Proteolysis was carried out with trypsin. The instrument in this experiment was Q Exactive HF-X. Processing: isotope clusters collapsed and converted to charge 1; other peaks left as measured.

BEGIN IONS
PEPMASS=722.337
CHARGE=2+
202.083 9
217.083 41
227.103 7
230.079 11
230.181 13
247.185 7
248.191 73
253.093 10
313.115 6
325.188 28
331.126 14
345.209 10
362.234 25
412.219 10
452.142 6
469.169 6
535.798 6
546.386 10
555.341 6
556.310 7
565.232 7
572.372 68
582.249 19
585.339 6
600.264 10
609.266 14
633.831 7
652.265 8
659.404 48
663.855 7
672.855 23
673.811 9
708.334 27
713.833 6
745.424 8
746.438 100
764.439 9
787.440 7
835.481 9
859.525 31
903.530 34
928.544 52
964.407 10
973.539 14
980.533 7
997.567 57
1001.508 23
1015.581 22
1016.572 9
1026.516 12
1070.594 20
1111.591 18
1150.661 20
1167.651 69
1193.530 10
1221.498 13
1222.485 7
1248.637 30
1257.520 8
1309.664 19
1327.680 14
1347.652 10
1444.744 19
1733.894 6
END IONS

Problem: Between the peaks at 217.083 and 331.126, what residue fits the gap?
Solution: They sit 114.043 apart, and that matches asparagine (N) (residue mass 114.043).

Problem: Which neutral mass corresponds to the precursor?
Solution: 1442.659 Da = 2 × (m/z − 1.00728).

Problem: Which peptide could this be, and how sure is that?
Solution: TDNSS[Phospho]LSSPLNPK[Label:2H(4)]
Confidence: near certain, 99%

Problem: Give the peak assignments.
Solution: 248.191 y2+, 362.234 y3+, 572.372 y5+, 659.404 y6+, 746.438 y7+, 859.525 y8+, 1026.516 y9+, 217.083 b2+, 331.126 b3+, 230.181 y2-H2O+, 345.209 y3-NH3+, 555.341 y5-NH3+, 928.544 y9-H3PO4+, 1015.581 y10-H3PO4+, 313.115 b3-H2O+, 600.264 b6-H3PO4+, 202.083 internal NS, 230.079 internal DN, 325.188 internal PLN, 412.219 internal SPLN

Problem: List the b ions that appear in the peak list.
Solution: b2 and b3.

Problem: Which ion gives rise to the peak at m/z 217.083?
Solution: The peak at m/z 217.083 is b2+: the first 2 residues (TD), charge 1+.